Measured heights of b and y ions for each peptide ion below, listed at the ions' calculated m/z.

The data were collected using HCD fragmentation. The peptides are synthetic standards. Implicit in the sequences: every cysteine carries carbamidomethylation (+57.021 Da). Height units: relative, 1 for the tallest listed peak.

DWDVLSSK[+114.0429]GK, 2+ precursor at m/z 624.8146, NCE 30
mass=147.113;height=0.05 y1
mass=204.134;height=0.08 y2
mass=302.114;height=0.55 b2
mass=417.140;height=1.00 b3
mass=446.272;height=0.11 y3
mass=516.209;height=0.21 b4
mass=533.304;height=0.24 y4
mass=620.336;height=0.85 y5
mass=629.293;height=0.04 b5
mass=733.420;height=0.92 y6
mass=832.489;height=0.37 y7
mass=947.516;height=0.71 y8

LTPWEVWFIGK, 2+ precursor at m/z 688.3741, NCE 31
mass=147.113;height=0.09 y1
mass=204.134;height=0.26 y2
mass=215.139;height=0.15 b2
mass=317.218;height=0.12 y3
mass=464.287;height=0.14 y4
mass=532.782;height=0.02 y8++
mass=581.308;height=1.00 y9++
mass=631.832;height=0.03 y10++
mass=650.366;height=0.23 y5
mass=749.434;height=0.23 y6
mass=878.477;height=0.48 y7
mass=1064.556;height=0.40 y8
mass=1161.609;height=0.27 y9

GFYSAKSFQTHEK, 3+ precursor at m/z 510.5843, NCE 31
mass=147.113;height=0.05 y1
mass=205.097;height=0.17 b2
mass=207.111;height=0.01 y3++
mass=276.155;height=0.07 y2
mass=368.160;height=0.03 b3
mass=413.214;height=0.06 y3
mass=502.762;height=0.19 y8++
mass=508.745;height=0.03 b9++
mass=514.262;height=0.10 y4
mass=538.280;height=0.22 y9++
mass=581.796;height=0.72 y10++
mass=642.321;height=0.07 y5
mass=654.325;height=0.19 b6
mass=663.328;height=1.00 y11++
mass=789.389;height=0.10 y6
mass=876.421;height=0.37 y7
mass=1004.516;height=0.06 y8
mass=1016.484;height=0.02 b9
mass=1075.553;height=0.04 y9
mass=1162.585;height=0.02 y10

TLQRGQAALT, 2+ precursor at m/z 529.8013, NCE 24
mass=120.066;height=0.24 y1
mass=215.139;height=0.22 b2
mass=233.150;height=0.45 y2
mass=304.187;height=0.03 y3
mass=342.693;height=0.02 b6++
mass=343.198;height=0.02 b3
mass=375.224;height=0.03 y4
mass=378.212;height=0.22 b7++
mass=413.730;height=1.00 b8++
mass=422.735;height=0.02 y8++
mass=470.272;height=0.52 b9++
mass=479.277;height=0.01 y9++
mass=499.299;height=0.04 b4
mass=684.379;height=0.07 b6
mass=716.405;height=0.02 y7
mass=755.416;height=0.12 b7
mass=826.453;height=0.73 b8
mass=844.464;height=0.09 y8
mass=939.537;height=0.16 b9

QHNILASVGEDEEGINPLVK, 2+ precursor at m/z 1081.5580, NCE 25
mass=266.125;height=0.22 b2
mass=380.168;height=0.16 b3
mass=456.318;height=0.43 y4
mass=493.252;height=0.27 b4
mass=570.361;height=0.29 y5
mass=606.336;height=0.26 b5
mass=677.373;height=0.41 b6
mass=740.466;height=0.08 y7
mass=764.405;height=0.09 b7
mass=863.473;height=0.36 b8
mass=902.429;height=0.05 b17++
mass=958.971;height=0.16 b18++
mass=998.552;height=0.23 y9
mass=1008.505;height=0.16 b19++
mass=1017.529;height=0.19 y19++
mass=1113.579;height=0.17 y10
mass=1242.621;height=0.16 y11
mass=1299.643;height=1.00 y12
mass=1398.711;height=0.28 y13
mass=1485.743;height=0.56 y14
mass=1556.780;height=0.55 y15
mass=1669.864;height=0.32 y16
mass=1896.991;height=0.07 y18

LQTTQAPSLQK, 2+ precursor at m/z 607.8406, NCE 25
mass=147.113;height=0.07 y1
mass=242.150;height=0.92 b2
mass=275.171;height=0.06 y2
mass=343.198;height=0.16 b3
mass=386.222;height=0.01 y7++
mass=388.255;height=0.02 y3
mass=444.245;height=0.03 b4
mass=475.287;height=0.03 y4
mass=487.269;height=0.03 y9++
mass=551.299;height=0.11 y10++
mass=572.340;height=0.43 y5
mass=643.377;height=0.29 y6
mass=771.436;height=0.15 y7
mass=872.484;height=0.27 y8
mass=973.531;height=1.00 y9
mass=1068.568;height=0.01 b10

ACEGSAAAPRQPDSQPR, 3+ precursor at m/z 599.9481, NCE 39
mass=175.119;height=0.08 y1
mass=232.075;height=0.27 b2
mass=272.172;height=0.12 y2
mass=361.118;height=0.03 b3
mass=400.230;height=0.01 y3
mass=487.262;height=0.72 y4
mass=540.781;height=0.22 y9++
mass=576.299;height=0.17 y10++
mass=602.289;height=0.03 y5
mass=611.818;height=0.27 y11++
mass=647.337;height=0.29 y12++
mass=690.853;height=0.22 y13++
mass=699.342;height=0.17 y6
mass=719.363;height=1.00 y14++
mass=783.885;height=0.88 y15++
mass=827.401;height=0.08 y7
mass=863.900;height=0.04 y16++

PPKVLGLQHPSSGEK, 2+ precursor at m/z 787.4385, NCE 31
mass=147.113;height=0.10 y1
mass=195.113;height=0.07 b2
mass=323.208;height=0.21 b3
mass=333.177;height=0.07 y3
mass=420.209;height=0.11 y4
mass=422.276;height=0.18 b4
mass=507.241;height=0.08 y5
mass=535.360;height=0.18 b5
mass=604.294;height=1.00 y6
mass=649.864;height=0.06 b13++
mass=690.386;height=0.26 y13++
mass=705.466;height=0.10 b7
mass=714.386;height=0.28 b14++
mass=738.912;height=0.78 y14++
mass=741.353;height=0.25 y7
mass=833.524;height=0.11 b8
mass=869.411;height=0.06 y8
mass=970.583;height=0.49 b9
mass=982.495;height=0.08 y9
mass=1039.517;height=0.44 y10
mass=1152.601;height=0.39 y11
mass=1251.669;height=0.28 y12
mass=1379.764;height=0.12 y13

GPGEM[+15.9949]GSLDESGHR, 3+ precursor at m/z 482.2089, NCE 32
mass=155.081;height=0.21 b2
mass=156.593;height=0.05 y2++
mass=175.119;height=0.23 y1
mass=185.103;height=0.06 y3++
mass=212.103;height=0.11 b3
mass=228.619;height=0.17 y4++
mass=293.141;height=0.05 y5++
mass=312.178;height=0.10 y2
mass=341.146;height=0.11 b4
mass=350.654;height=0.16 y6++
mass=369.199;height=0.46 y3
mass=407.196;height=0.06 y7++
mass=450.712;height=0.03 y8++
mass=456.231;height=1.00 y4
mass=479.223;height=0.09 y9++
mass=488.181;height=0.09 b5
mass=545.202;height=0.05 b6
mass=552.741;height=0.18 y10++
mass=585.274;height=0.60 y5
mass=617.262;height=0.02 y11++
mass=632.234;height=0.16 b7
mass=645.773;height=0.16 y12++
mass=700.301;height=0.79 y6
mass=745.319;height=0.06 b8
mass=813.385;height=0.18 y7
mass=860.345;height=0.14 b9
mass=900.417;height=0.08 y8
mass=957.438;height=0.19 y9
mass=989.388;height=0.01 b10
mass=1104.474;height=0.01 y10